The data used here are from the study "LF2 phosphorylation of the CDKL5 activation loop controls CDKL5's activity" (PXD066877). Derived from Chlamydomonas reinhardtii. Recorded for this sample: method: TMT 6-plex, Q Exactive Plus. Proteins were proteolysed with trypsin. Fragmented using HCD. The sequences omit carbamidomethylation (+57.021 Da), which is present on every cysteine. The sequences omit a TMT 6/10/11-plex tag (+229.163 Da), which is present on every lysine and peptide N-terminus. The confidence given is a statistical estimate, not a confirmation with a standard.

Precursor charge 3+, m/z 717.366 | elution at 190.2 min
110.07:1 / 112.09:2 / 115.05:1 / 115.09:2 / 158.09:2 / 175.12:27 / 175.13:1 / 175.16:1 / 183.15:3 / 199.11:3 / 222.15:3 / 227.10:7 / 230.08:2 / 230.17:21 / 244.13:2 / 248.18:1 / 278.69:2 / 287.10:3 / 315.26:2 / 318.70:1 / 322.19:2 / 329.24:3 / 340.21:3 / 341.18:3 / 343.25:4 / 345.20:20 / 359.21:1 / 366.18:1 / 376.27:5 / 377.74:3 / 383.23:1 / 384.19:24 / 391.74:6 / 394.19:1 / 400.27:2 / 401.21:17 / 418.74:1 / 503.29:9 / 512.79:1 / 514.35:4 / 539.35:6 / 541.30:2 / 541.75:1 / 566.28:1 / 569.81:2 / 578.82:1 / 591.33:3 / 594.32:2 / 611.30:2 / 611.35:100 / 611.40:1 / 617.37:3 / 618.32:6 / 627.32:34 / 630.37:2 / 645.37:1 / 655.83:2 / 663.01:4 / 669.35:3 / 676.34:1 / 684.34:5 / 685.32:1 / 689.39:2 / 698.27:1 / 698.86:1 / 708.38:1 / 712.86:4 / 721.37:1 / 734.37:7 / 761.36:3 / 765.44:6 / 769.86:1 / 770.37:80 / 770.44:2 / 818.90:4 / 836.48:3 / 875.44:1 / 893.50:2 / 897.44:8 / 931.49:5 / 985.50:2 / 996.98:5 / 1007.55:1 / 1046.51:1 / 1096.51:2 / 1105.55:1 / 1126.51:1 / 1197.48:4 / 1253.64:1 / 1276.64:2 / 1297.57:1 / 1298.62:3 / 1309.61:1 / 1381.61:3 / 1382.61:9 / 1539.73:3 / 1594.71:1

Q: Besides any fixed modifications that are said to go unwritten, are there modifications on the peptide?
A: The answer is no.

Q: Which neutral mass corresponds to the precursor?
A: 2149.076 Da, from (m/z − 1.00728) × 3.

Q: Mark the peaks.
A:
y1 +R	175.12
y3 +PE	401.21
y5 +PI	611.35
y9	897.44
y12 +GGD	1126.51
y15 +GGG	1297.57
y18 +PEA	1594.71
b1 +L	343.25
b2 +G	400.27
b3²⁺ +R	278.69
b5²⁺ +PE	391.74
b9²⁺	512.79
b10²⁺ +G	541.30
b11²⁺ +G	569.81
b12 +D	1253.64
b12²⁺	627.32
b13²⁺ +G	655.83
b14²⁺ +G	684.34
b15²⁺ +G	712.86
b16 +D	1539.73
b16²⁺	770.37
b17²⁺ +P	818.90
b18²⁺ +I	875.44
y1-NH3	158.09
y3-NH3	384.19
y5-NH3	594.32
b3-NH3	539.35
b4-NH3²⁺	318.70
b5-NH3	765.44
b5-NH3²⁺	383.23
b6-NH3	836.48
b6-NH3²⁺	418.74
b7-NH3	893.50
b9-NH3	1007.55
b12-H2O²⁺	618.32
b16-H2O²⁺	761.36
a1	315.26
int. GG	115.05
int. PE-CO	199.11
int. PE	227.10
int. GGD	230.08
int. GGGD	287.10
imm(R-NH3)	112.09
whole tag	230.17

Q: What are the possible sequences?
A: LGRPEAGGGGGDGGGDPIPER
Chance of being right: 99%
Probably mixed in: VATEVSDNLTR (2+, m/z 717.39): y4 503.29, b4 630.37, b7 931.49, y10 1105.55